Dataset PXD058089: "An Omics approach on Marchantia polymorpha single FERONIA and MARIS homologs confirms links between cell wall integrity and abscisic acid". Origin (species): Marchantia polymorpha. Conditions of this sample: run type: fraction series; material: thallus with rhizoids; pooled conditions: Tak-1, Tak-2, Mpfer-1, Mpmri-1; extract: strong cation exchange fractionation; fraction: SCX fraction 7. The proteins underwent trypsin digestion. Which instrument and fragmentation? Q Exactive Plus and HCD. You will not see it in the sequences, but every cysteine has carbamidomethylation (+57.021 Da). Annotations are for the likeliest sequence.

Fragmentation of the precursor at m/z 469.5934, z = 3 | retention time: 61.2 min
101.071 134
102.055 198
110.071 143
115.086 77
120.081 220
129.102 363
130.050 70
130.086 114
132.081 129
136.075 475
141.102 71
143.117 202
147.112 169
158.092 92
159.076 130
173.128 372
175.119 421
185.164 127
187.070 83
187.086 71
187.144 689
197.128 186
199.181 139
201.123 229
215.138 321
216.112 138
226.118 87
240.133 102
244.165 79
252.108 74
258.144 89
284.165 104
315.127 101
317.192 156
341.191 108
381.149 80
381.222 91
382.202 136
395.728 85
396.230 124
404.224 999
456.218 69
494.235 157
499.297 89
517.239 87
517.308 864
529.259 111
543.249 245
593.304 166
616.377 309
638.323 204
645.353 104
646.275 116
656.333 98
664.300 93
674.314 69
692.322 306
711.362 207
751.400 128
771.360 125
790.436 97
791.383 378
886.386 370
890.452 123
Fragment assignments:
136.075  imm Y
143.117  a2+
158.092  y1-NH3+
175.119  y1+
258.144  a3+
317.192  y3+
404.224  y4+
499.297  y5-H2O+
517.308  y5+
529.259  b5+
616.377  y6+
674.314  b6-H2O+
692.322  b6+
890.452  b8+
Top hit: GIDKDYVVLSAAR, 99%
Mods: none; Formula: C62H103N17O20; Matched intensity: 35%; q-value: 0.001
Likely co-fragmented peptide: EKGGYEITIDDISDGHK, charge 4, m/z 469.98; its peaks: y1+ 147.112, y3+ 341.191, y4+ 456.218, y5+ 543.249, y6+ 656.333, y7+ 771.360, y8+ 886.386